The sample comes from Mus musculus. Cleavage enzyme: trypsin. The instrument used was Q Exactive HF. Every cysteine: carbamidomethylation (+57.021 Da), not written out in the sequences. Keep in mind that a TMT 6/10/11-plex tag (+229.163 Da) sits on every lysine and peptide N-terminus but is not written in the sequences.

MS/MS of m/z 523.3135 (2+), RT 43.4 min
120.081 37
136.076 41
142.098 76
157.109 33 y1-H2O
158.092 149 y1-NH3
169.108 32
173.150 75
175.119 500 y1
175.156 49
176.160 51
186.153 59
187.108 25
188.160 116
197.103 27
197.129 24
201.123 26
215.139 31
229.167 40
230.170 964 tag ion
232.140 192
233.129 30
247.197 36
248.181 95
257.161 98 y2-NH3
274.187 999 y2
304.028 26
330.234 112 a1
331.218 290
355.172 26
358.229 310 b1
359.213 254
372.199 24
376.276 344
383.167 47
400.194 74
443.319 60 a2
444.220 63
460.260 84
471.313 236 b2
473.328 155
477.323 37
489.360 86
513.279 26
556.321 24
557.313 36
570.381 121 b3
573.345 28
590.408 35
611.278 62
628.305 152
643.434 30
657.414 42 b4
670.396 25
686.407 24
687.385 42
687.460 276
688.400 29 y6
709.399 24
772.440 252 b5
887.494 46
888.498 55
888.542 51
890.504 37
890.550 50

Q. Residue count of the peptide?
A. Its length is 7 residues.

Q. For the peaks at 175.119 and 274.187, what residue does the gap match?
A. A difference of 99.068 is observed; it matches valine (V), residue mass 99.068.

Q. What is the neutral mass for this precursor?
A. 1044.612 Da, calculated as (m/z − 1.00728) × 2.

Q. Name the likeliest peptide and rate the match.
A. QLVSDVR (0.98)

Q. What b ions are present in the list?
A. b1, b2, b3, b4 and b5.